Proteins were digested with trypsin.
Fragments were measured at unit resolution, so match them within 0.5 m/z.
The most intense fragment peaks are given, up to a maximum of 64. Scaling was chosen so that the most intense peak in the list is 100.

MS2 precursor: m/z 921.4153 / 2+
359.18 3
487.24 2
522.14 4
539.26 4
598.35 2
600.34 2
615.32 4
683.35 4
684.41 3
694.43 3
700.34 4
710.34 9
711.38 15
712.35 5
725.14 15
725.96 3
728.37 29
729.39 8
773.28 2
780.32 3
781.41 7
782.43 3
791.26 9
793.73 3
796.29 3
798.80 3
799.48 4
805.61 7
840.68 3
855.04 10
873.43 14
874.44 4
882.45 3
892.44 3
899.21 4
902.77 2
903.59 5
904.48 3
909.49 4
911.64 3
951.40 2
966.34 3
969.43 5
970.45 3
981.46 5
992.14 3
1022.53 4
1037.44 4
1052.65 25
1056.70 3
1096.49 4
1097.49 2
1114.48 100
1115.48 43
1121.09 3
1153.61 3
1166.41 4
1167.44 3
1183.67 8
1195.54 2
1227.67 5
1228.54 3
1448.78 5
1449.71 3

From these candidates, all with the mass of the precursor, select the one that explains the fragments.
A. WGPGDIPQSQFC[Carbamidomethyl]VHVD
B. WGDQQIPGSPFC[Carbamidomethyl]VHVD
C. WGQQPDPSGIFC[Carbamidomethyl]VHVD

The answer is B.

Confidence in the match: very strong
Fragment assignments: b3+ = 359.18 | b4+ = 487.24 | b5-NH3+ = 598.35 | b5+ = 615.32 | a6+ = 700.34 | b6-H2O+ = 710.34 | b6-NH3+ = 711.38 | b6-NH3+ isotope = 712.35 | b6+ = 728.37 | b6+ isotope = 729.39 | b15++ = 855.04 | y7+ = 873.43 | y7+ isotope = 874.44 | b8+ = 882.45 | b9-H2O+ = 951.40 | b9+ = 969.43 | b9+ isotope = 970.45 | y10-H2O+ = 1096.49 | y10-H2O+ isotope = 1097.49 | y10+ = 1114.48 | y10+ isotope = 1115.48 | b11-H2O+ = 1195.54 | y11+ = 1227.67 | y11+ isotope = 1228.54